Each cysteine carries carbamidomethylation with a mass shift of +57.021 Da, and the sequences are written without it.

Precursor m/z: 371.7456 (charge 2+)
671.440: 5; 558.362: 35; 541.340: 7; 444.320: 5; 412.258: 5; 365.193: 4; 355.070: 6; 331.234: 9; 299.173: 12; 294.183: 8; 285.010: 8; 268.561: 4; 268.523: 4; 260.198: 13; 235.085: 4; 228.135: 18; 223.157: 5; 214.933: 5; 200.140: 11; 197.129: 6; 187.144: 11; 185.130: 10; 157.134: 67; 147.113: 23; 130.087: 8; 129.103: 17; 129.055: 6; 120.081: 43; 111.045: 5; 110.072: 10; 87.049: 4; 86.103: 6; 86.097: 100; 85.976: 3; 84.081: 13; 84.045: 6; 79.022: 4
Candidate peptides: {"ALNLALK": "near certain"}
PTMs: none
Mass error: +2.4 ppm
Cleavages seen: 6 of 6
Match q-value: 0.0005
Ion assignments:
671.440: 5 <y6>; 558.362: 35 <y5>; 541.340: 7 <y5-NH3>; 444.320: 5 <y4>; 412.258: 5 <b4>; 365.193: 4 <unknown>; 355.070: 6 <unknown>; 331.234: 9 <y3>; 299.173: 12 <b3>; 294.183: 8 <unknown>; 285.010: 8 <unknown>; 268.561: 4 <unknown>; 268.523: 4 <unknown>; 260.198: 13 <y2>; 235.085: 4 <unknown>; 228.135: 18 <LN internal>; 223.157: 5 <unknown>; 214.933: 5 <unknown>; 200.140: 11 <LN-CO internal>; 197.129: 6 <unknown>; 187.144: 11 <unknown>; 185.130: 10 <b2>; 157.134: 67 <a2>; 147.113: 23 <y1>; 130.087: 8 <y1-NH3>; 129.103: 17 <y1-H2O>; 129.055: 6 <unknown>; 120.081: 43 <unknown>; 111.045: 5 <unknown>; 110.072: 10 <unknown>; 87.049: 4 <unknown>; 86.103: 6 <unknown>; 86.097: 100 <immonium L/I>; 85.976: 3 <unknown>; 84.081: 13 <immonium K-NH3>; 84.045: 6 <unknown>; 79.022: 4 <unknown>

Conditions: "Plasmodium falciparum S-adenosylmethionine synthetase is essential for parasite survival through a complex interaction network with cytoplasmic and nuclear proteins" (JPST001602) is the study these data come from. Experimental condition: organism: Plasmodium falciparum; strain: NF54; extract: streptavidin pull-down of biotinylated proteins; method: nanoLC-MS/MS Orbitrap Exploris 480 DDA positive mode. The sample was digested using trypsin. The experiment used HCD for fragmentation.